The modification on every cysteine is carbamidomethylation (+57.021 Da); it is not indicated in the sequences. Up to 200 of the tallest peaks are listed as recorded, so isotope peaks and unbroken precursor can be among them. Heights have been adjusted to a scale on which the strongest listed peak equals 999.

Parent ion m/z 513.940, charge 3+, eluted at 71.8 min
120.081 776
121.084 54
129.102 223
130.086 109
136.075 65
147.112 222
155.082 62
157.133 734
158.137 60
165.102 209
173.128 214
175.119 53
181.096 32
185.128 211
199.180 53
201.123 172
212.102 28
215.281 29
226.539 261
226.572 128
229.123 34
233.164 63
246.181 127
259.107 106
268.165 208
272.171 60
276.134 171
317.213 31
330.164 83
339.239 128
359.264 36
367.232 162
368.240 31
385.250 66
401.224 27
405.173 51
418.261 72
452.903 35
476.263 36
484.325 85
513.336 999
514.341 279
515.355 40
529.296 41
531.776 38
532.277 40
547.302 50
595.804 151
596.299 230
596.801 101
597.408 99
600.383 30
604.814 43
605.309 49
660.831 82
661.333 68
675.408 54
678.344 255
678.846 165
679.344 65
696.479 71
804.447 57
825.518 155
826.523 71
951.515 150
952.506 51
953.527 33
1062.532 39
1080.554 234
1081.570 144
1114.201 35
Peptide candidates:
  ALFQEFEKETGIK, probability 99%
Formula: C71H110N16O22 | Calculated monoisotopic mass: 1538.7981 Da | Precursor neutral mass: 1538.798 Da
Marked peaks: 147.112 [y1] | 317.213 [y3] | 418.261 [y4] | 547.302 [y5] | 675.408 [y6] | 804.447 [y7] | 951.515 [y8] | 476.263 [y8(2+)] | 1080.554 [y9] | 604.814 [y10(2+)] | 678.344 [y11(2+)] | 185.128 [b2] | 129.102 [y1-18] | 130.086 [y1-17] | 201.123 [y4-17(2+)] | 529.296 [y5-18] | 1062.532 [y9-18] | 531.776 [y9-18(2+)] | 532.277 [y9-17(2+)] | 595.804 [y10-18(2+)] | 596.299 [y10-17(2+)] | 157.133 [a2] | 276.134 [FQ internal] | 405.173 [FQE internal] | 120.081 [F immonium] | 121.084 [F immonium+i] | 158.137 [a2+i] | 596.801 [y10-17(2+)+i] | 678.846 [y11(2+)+i] | 679.344 [y11(2+)+2i]
Probable second peptide in the scan: SIEVIVLPR (2+, m/z 513.32): 175.119 [y1] | 272.171 [y2] | 330.164 [b3] | 484.325 [y4] | 597.408 [y5] | 696.479 [y6] | 825.518 [y7]

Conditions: Organism of origin: Fervidobacterium changbaicum. Sample details: strain: CBS-1; genome: CP026721. Enzyme: trypsin. MS used: Orbitrap Exploris 480.